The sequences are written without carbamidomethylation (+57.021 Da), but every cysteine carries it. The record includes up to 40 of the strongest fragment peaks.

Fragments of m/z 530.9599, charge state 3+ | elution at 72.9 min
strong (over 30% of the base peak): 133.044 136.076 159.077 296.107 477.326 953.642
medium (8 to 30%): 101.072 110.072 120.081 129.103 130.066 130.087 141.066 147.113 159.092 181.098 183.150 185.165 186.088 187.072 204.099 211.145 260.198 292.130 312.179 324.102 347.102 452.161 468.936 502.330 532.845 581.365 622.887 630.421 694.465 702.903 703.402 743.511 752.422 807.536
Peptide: DACYQPIIKEILK - 99%
Modified residues: only the fixed ones; Mass error: +5.7 ppm; Bonds covered: 8 of 12; Taxon: Homo sapiens; Measured neutral mass: 1589.858 Da; Order not shown by the fragments: D1-A2, Y4-Q5, P6-I7, E10-I11
Annotated peaks:
ion	m/z
Imm-Q	101.07
y1-H2O	129.10
y1-NH3	130.09
Imm-C(cam)	133.04
Imm-Y	136.08
y1	147.11
a2	159.08
internal PI-CO	183.15
b2	187.07
internal PI	211.15
y2	260.20
internal YQ	292.13
internal CY-CO	296.11
internal CY	324.10
b3	347.10
internal CYQ	452.16
y11^3	468.94
y8^2	477.33
y4	502.33
y9-NH3^2	532.85
internal PIIKE	581.37
y10^2	622.89
y5	630.42
y11^2	702.90
y11^2 13C	703.40
y6	743.51
y8	953.64

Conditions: Sample organism: Homo sapiens. Sample details: extract: whole proteome; method: triplex SILAC (light/medium/heavy), basic reversed-phase fractionation, Q Exactive; silac mix: light DMSO, medium lenalidomide 1 uM, heavy lenalidomide 10 uM; fraction: 12. Peptides were produced with trypsin as the protease. Fragmentation by HCD.